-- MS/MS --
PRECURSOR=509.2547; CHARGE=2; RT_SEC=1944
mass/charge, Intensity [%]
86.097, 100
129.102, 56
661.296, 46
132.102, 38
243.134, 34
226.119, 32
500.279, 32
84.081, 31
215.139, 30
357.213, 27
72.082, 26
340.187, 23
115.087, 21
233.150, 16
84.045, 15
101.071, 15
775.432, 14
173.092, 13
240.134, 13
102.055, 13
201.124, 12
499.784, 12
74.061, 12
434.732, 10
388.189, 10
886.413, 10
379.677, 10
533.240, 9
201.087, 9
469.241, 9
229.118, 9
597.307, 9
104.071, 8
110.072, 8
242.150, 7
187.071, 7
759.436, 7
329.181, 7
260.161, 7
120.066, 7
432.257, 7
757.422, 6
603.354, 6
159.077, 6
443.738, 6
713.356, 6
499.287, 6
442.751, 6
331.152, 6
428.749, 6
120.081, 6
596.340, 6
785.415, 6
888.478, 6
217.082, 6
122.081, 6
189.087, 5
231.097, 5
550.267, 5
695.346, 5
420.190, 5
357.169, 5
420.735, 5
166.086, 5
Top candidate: KEAGM[+15.9949]QPQL (99%)
Modified residues: oxidation on M5
Formula: C42H72N12O15S
Theoretical neutral mass: 1016.4961 Da
Matched intensity: 46%
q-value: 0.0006
From protein: Hypoxia up-regulated protein 1 (HYOU1, Q9Y4L1)
Residues: 251-259
Organism: Homo sapiens
Assignments:
132.10,y1
260.16,y2
357.21,y3
329.18,b3
533.24,b5
661.30,b6
331.15,b6 2+
379.68,b7 2+
886.41,b8
242.15,y2-H2O
243.13,y2-NH3
340.19,y3-NH3
240.13,b2-H2O
469.24,b5-CH4SO
84.05,imm(E-H2O)
84.08,imm(K-NH3)
86.10,imm(L/I)
101.07,imm(Q)
102.06,imm(E)

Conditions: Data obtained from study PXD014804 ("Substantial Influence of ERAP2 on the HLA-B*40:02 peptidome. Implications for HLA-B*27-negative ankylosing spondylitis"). Material from Homo sapiens was analysed. Conditions of this sample: strain: HMy2.C1R transfected with HLA-B*40:02; material: B lymphoblastoid cells; extract: HLA class I-bound peptides (W6/32 immunoaffinity, acid elution). There was no protease digestion in this experiment. The fragmentation method was HCD, and the measurements were made on Q Exactive.